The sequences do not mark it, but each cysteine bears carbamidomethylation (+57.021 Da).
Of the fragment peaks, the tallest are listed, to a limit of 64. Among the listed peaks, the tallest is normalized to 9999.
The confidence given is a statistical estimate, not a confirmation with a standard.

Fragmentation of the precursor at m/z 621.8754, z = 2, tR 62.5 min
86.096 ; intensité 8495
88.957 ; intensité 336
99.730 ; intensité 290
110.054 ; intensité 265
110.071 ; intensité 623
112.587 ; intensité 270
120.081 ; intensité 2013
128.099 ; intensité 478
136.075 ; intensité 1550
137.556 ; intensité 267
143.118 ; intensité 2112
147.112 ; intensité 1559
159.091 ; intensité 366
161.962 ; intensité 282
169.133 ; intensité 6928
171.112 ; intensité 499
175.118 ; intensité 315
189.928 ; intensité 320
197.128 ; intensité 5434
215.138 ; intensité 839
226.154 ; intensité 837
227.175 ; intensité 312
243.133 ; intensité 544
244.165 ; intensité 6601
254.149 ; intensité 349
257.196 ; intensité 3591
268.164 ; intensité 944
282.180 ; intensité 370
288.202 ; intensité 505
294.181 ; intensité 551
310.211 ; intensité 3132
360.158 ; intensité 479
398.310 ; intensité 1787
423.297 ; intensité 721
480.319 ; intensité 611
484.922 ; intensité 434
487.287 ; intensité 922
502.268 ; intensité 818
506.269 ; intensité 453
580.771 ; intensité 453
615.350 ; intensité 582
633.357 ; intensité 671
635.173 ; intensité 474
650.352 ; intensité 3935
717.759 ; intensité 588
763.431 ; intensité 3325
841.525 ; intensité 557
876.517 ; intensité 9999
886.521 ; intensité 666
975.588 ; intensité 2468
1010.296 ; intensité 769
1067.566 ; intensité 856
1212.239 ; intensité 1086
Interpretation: GLPVLLYGSVPK
How sure: confident, 99%
Lower-ranked matches: none found
Elemental formula: C60H99N13O15; Calculated mass: 1241.7384 Da; Cleavages seen: 8 of 11; Observed mass: 1241.736 Da
Peak assignments:
147.112 y1 +K
244.165 y2 +P
487.287 y5 +GSV
650.352 y6 +Y
763.431 y7 +L
876.517 y8 +L
975.588 y9 +V
171.112 b2 +GL
268.164 b3 +P
480.319 b5 +VL
226.154 y2-H2O
143.118 a2
169.133 internal-PV-CO
197.128 internal-PV
227.175 internal-LL
310.211 internal-LPV
423.297 internal-LPVL
86.096 immonium L/I
136.075 immonium Y

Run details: The sample material stems from Schistosoma mansoni. Sample details: material: esophageal fragment of adult worm; time: adult, 45 days after mouse infection. The digest was prepared with trypsin. Measurements were performed with Q Exactive HF as the instrument.